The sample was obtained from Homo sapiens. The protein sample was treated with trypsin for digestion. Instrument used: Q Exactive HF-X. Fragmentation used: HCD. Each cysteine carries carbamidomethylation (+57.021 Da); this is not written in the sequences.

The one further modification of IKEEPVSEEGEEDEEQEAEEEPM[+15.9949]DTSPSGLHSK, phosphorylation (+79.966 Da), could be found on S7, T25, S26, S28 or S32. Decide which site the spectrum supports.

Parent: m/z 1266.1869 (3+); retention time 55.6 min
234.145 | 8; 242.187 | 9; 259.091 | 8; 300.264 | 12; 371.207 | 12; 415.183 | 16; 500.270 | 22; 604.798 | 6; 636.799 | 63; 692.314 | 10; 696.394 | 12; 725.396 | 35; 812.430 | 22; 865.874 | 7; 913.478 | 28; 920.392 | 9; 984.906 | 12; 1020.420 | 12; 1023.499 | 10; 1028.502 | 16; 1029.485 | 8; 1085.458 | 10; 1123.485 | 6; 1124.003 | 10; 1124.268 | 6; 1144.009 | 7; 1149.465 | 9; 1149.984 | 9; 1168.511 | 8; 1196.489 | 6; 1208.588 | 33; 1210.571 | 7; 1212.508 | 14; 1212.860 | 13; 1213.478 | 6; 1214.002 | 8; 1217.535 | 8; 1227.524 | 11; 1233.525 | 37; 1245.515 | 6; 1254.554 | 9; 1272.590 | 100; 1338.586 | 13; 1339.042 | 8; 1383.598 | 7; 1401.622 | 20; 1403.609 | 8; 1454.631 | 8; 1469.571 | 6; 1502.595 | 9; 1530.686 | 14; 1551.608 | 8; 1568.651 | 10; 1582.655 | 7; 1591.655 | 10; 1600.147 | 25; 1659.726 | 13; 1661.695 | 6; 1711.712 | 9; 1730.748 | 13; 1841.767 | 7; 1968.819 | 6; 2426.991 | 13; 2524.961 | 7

Result: site S7, IKEEPVS[+79.9663]EEGEEDEEQEAEEEPM[+15.9949]DTSPSGLHSK. A modification at S7 accounts for y12++ at 636.799, y9 at 913.478 and y12 at 1272.590, whereas one at T25 does not. The modification must be on S7, not on S26, to fit y12++ at 636.799, y9 at 913.478 and y12 at 1272.590. Fits S7, not S28: y12++ at 636.799, y7 at 725.396 and y12 at 1272.590.

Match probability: 99%
Ions assigned:
234.15: y2
242.19: b2
259.09: internal-EE
371.21: y3
500.27: b4
604.80: y12-CH4SO++
636.80: y12++
692.31: y13-H2O++
696.39: b6
725.40: y7
812.43: y8
865.87: y16++
913.48: y9
920.39: b16-H3PO4++
984.91: b17-H3PO4++
1020.42: b18-H3PO4++
1023.50: b9-H3PO4
1028.50: y10
1123.49: y20++
1149.47: b20-H3PO4++
1208.59: y12-CH4SO
1214.00: b21-H3PO4++
1233.53: precursor-H3PO4+++
1245.52: y22++
1272.59: y12
1338.59: b12-H3PO4
1401.62: y13
1530.69: y14
1551.61: b13
1582.66: b14-H3PO4
1600.15: y29-H3PO4++
1659.73: y15
1711.71: b15-H3PO4
1730.75: y16
1841.77: y17-H2O
1968.82: b17-H3PO4
2426.99: b21-H3PO4
2524.96: b21